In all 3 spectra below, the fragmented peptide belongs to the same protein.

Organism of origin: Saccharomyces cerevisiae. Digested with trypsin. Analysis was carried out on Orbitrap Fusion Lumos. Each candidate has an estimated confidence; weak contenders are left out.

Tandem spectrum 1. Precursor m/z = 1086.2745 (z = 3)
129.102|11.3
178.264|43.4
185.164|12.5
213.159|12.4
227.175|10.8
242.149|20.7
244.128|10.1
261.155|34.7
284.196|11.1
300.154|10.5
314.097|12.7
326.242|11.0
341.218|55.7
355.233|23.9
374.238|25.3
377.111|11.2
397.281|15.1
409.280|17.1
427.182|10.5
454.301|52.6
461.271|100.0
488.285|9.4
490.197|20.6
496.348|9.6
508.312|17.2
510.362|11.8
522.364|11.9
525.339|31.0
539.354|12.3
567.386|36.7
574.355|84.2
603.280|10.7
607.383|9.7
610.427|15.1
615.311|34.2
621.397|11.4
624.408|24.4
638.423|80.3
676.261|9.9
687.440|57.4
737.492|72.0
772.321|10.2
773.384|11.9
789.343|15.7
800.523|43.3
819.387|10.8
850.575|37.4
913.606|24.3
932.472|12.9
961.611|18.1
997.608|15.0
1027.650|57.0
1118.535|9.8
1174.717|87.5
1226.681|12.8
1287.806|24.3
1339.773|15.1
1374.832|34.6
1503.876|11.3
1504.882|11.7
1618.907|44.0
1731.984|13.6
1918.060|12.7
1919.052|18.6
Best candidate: VLQLLAVIM[Oxidation]DNIGEIDESLFNLLILSLNK
Certainty: secure, 99%
Peak assignments:
  129.102 y1-H2O
  185.164 a2
  213.159 b2
  227.175 internal LL
  242.149 internal LQ
  244.128 y2-NH3
  261.155 y2
  284.196 internal LAV
  300.154 internal IGE
  341.218 b3
  355.233 internal LQL
  374.238 y3
  377.111 internal M[Oxidation]DN
  397.281 internal LLAV
  454.301 b4
  461.271 y4
  488.285 internal LFNL
  490.197 internal IM[Oxidation]DN
  567.386 b5
  574.355 y5
  610.427 a6
  621.397 b6-NH3
  638.423 b6
  687.440 y6
  737.492 b7
  800.523 y7
  850.575 b8
  913.606 y8
  997.608 b9
  1027.650 y9
  1174.717 y10
  1226.681 b11
  1287.806 y11
  1339.773 b12
  1374.832 y12
  1503.876 y13
  1504.882 y13 13C
  1618.907 y14
  1731.984 y15
  1918.060 y17
  1919.052 y17 13C

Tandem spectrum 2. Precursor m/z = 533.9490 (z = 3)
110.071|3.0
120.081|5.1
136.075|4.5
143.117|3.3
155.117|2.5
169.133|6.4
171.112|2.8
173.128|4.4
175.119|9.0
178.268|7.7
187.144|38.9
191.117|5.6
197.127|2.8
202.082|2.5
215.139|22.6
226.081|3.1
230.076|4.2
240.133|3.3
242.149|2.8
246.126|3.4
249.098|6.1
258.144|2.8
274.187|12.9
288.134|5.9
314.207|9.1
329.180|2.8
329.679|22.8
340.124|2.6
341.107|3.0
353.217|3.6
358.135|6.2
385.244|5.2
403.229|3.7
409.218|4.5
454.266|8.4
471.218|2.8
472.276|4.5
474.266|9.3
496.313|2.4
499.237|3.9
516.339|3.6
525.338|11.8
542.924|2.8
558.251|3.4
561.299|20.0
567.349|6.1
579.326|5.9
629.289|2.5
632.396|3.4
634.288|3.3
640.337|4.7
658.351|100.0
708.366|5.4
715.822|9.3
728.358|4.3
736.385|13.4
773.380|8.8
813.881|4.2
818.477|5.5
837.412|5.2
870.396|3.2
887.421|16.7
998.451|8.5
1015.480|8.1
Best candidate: TLVASIQNDPSAEVR
Certainty: secure, 99%
Peak assignments:
  143.117 internal VA-CO
  171.112 internal VA
  175.119 y1
  187.144 a2
  197.127 b2-H2O
  202.082 internal ND-CO
  215.139 b2
  230.076 internal ND
  240.133 internal VAS-H2O
  242.149 internal IQ
  258.144 internal VAS
  274.187 y2
  314.207 b3
  329.180 internal SIQ
  329.679 y6^2
  358.135 internal QND
  385.244 b4
  403.229 y3
  454.266 b5-H2O
  471.218 internal IQND
  472.276 b5
  474.266 y4
  499.237 y9-H2O^2
  561.299 y5
  567.349 b6-H2O
  640.337 y6-H2O
  658.351 y6
  773.380 y7
  870.396 y8-NH3
  887.421 y8
  998.451 y9-NH3
  1015.480 y9

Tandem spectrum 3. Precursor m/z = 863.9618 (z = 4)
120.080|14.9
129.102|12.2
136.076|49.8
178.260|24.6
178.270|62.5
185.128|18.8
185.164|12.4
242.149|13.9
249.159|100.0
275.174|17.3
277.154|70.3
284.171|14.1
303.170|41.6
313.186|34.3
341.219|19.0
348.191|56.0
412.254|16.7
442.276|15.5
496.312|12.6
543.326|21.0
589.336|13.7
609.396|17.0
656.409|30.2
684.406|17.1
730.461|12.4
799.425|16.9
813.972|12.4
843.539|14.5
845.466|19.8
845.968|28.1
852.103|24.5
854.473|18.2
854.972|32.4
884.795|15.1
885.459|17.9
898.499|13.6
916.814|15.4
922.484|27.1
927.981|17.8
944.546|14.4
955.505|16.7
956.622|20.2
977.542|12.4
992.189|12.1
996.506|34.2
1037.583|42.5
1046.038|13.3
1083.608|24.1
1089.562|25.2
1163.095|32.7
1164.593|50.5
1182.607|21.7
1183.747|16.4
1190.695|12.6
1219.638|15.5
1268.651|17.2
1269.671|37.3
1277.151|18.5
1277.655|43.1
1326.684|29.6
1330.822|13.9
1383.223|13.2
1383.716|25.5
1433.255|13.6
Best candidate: YIALQVIVDIFSVHGNTVVDGEGKVDSISLHK
Certainty: secure, 99%
Peak assignments:
  120.080 imm F
  129.102 y1-H2O
  136.076 imm Y
  185.128 internal IA
  242.149 internal LQ
  249.159 a2
  277.154 b2
  284.171 y2
  313.186 internal ALQ
  341.219 internal LQV
  348.191 b3
  412.254 internal ALQV
  589.336 b5
  684.406 y6
  799.425 y7
  884.795 y25^3
  898.499 y8
  922.484 y26^3
  927.981 y18^2
  955.505 y27^3
  996.506 y19^2
  1046.038 y20^2
  1083.608 y10
  1089.562 y21^2
  1163.095 y22^2
  1219.638 y23^2
  1268.651 y24-NH3^2
  1269.671 y12
  1277.151 y24^2
  1277.655 y24^2 13C
  1326.684 y25^2
  1383.223 y26^2
  1383.716 y26^2 13C

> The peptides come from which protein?
Condensin complex subunit 3 (YCG1, Q06680).

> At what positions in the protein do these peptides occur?
VLQLLAVIMDNIGEIDESLFNLLILSLNK (137-165), TLVASIQNDPSAEVR (209-223), YIALQVIVDIFSVHGNTVVDGEGKVDSISLHK (657-688).

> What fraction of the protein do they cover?
Sequence coverage: 76/1035 residues, 7%.